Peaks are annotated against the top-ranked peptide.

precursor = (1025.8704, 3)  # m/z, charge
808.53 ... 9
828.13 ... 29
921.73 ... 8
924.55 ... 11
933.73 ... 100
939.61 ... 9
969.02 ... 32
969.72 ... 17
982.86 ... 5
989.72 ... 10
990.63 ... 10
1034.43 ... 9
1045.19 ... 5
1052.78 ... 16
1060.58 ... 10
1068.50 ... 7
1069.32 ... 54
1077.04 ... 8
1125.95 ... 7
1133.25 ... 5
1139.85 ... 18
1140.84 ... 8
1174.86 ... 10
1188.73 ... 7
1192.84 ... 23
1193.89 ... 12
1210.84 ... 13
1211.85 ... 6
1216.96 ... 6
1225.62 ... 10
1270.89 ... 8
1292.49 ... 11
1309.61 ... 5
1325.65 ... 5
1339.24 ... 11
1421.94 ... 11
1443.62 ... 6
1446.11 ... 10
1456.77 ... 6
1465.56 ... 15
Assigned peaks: y9 1060.58, y14++ 828.13, y16++ 933.73, y17++ 969.02, y19++ 1069.32, b9 939.61, b10 1052.78, b11 1139.85, b12 1210.84, b14 1421.94, b27++ 1465.56, y16-H2O++ 924.55, b8-H2O 808.53, b9-H2O 921.73, b12-H2O 1192.84, b11 isotope 1140.84, b12-H2O isotope 1193.89, b12 isotope 1211.85
Proposed peptides:
- TVLLSIQALLSAPNPD(cam)DPLANDVAEQWK: 15%
- TVLLSIQALLSAPNPDD(cam)PLANDVAEQWK: 15%

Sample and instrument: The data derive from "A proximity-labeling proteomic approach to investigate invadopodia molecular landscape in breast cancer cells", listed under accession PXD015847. Sample species: Homo sapiens. BioID proximity biotinylation was used to map the in-cell neighbours of the invadopodia protein Tks5 in MDA-MB-231 breast cancer cells seeded on gelatin. Biotinylated proteins captured from cells expressing full-length Tks5-BirA*, PX-domain-deleted Tks5-BirA* (short form, not localized to invadopodia) or BirA* alone were compared by label-free quantification, with biological duplicates each injected three times. Proteins were subjected to digestion with trypsin. Acquisition was done on LTQ Orbitrap Velos. Fragments were measured at unit resolution, so match them within 0.5 m/z.